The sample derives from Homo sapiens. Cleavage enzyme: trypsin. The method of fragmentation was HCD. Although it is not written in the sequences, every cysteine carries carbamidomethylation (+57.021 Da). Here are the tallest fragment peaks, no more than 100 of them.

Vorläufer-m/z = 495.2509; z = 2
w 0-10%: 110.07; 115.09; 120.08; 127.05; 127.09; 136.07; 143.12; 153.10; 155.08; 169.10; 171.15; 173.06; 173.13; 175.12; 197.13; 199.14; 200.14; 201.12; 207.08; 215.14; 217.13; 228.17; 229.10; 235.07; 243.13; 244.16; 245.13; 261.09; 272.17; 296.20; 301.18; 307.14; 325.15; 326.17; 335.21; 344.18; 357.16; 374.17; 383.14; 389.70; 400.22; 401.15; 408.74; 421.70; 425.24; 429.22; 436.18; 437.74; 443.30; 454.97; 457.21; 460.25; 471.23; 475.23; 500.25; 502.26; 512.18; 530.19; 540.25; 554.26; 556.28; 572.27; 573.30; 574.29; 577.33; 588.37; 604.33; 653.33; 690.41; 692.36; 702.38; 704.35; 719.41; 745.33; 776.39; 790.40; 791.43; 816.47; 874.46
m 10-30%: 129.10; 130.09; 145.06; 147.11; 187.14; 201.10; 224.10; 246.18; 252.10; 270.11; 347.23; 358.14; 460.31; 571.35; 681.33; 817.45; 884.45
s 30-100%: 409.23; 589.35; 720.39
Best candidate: DGPMQ[Deamidated]ITVK (confidence 0.99)
Monoisotopic mass: 988.4899 Da | Error: -2.7 ppm | Backbone bonds with an ion: 8 of 8 | From protein: Proline-rich protein 11 (PRR11, Q96HE9) | Position in protein: 222-230 | Observed mass: 988.487 Da
Fragment annotation: y7^2+ at 409.23; y6 at 720.39; y5 at 589.35; y1 at 147.11; y4 at 460.31; y3 at 347.23; b3-H2O at 252.10; y7 at 817.45; y1-H2O at 129.10; int. IT-CO at 187.14; b3 at 270.11; int. PM-CO at 201.10; y2 at 246.18; y1-NH3 at 130.09; y5-H2O at 571.35; a2 at 145.06; int. PMQ[Deamidated] at 358.14; int. TV-CO at 173.13; int. PM at 229.10; b2 at 173.06; int. GP-CO at 127.09; int. IT at 215.14; int. Q[Deamidated]IT-H2O at 326.17; int. TV at 201.12; int. GP at 155.08; y7-H2O^2+ at 400.22; int. PMQ[Deamidated]I at 471.23; y8^2+ at 437.74; b5-H2O at 512.18; int. Q[Deamidated]IT at 344.18; int. PMQ[Deamidated]IT at 572.27; int. IT-H2O at 197.13; int. MQ[Deamidated] at 261.09; y6-H2O at 702.38; b5 at 530.19; b4-H2O at 383.14; y2-H2O at 228.17; int. Q[Deamidated]I at 243.13; y8-NH3^2+ at 429.22; int. MQ[Deamidated]I at 374.17; b4 at 401.15; y8 at 874.46